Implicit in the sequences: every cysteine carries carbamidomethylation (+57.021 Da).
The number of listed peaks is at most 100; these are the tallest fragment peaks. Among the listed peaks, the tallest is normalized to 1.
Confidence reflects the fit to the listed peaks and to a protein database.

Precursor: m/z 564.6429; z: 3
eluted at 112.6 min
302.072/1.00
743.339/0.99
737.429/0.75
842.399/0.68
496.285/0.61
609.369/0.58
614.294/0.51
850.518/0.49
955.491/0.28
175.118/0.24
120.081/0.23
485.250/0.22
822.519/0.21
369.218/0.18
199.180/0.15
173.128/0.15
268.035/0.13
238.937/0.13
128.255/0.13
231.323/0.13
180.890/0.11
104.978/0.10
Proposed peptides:
1. RPELIQLVEEFYR - almost certain
Formula: C78H122N20O22 | Cleavages seen: 8 of 12 | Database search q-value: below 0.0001 | Neutral mass: 1690.907 Da | Stretches of unproven order: R1-L4, F11-Y12
Marked peaks: 120.081: Imm-F, 175.118: y1, 369.218: b6^2, 485.250: y3, 496.285: b4, 609.369: b5, 614.294: y4, 737.429: b6, 743.339: y5, 822.519: a7, 842.399: y6, 850.518: b7, 955.491: y7

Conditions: Organism(s): Arabidopsis thaliana. Atlas of the proteome and phosphoproteome of 30 tissues of Arabidopsis thaliana Col-0, with protein complex profiling by size-exclusion chromatography in leaf, flower and root, and a seed protein chase experiment with cycloheximide or MG132 over 8 to 24 h. Each sample was deeply fractionated offline, so runs are fractions of samples. Tissues homogenized, trypsin digested; full proteome fractionated by hydrophilic strong anion exchange (24 fractions), phosphopeptides IMAC-enriched and basic RP fractionated; native SEC (Superose 6, 80 fractions); DDA on Q Exactive HF. Sample details: strain: Columbia-0; genotype: wild type. The digesting enzyme was trypsin. Acquisition details: instrument Q Exactive HF, fragmentation HCD.